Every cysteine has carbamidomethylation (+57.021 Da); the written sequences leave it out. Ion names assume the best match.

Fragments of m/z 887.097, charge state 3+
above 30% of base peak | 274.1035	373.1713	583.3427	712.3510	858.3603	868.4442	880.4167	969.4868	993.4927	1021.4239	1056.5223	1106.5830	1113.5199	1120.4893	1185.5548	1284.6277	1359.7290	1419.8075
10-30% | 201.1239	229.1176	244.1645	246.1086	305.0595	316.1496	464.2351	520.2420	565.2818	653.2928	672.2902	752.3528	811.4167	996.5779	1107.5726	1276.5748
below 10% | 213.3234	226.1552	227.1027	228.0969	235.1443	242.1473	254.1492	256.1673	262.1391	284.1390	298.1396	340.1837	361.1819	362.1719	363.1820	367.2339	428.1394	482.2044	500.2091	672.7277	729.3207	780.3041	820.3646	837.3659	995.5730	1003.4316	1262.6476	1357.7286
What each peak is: y_2 +DK at 262.1391 | y_3 +T at 363.1820 | y_4 +T at 464.2351 | y_5 +T at 565.2818 | y_6 +F at 712.3510 | y_7 +V at 811.4167 | y_8 +G at 868.4442 | y_9 +T at 969.4868 | y_10 +S at 1056.5223 | y_11 +E at 1185.5548 | y_12 +V at 1284.6277 | b_3 +AAI at 256.1673 | b_11 at 1113.5199 | b_12 +Y at 1276.5748 | int STG-H2O at 228.0969 | int STG at 246.1086 | int VES-H2O at 298.1396 | int VES at 316.1496 | int PWSE at 500.2091
Top hit: AAIPWSETGAEYVVESTGVFTTTDK [0.99]
Molecular formula: C119H179N27O42; Share of listed intensity explained: 40%; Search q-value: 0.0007; Specificity: one end was not made by the enzyme; Order taken from the database: A1-I3, P4-E11, D24-K25

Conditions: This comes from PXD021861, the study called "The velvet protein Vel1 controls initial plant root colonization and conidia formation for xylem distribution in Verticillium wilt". Species of origin: Verticillium dahliae JR2. Conditions of this sample: strain: JR2; material: mycelium; medium: potato dextrose medium; time: 72 h growth; extract: GFP-Trap affinity pull-down. Enzymatic digestion was performed using trypsin. Mass spectrometer used: Q Exactive HF. Fragment m/z values are singly charged equivalents where a charge could be assigned, and as recorded otherwise.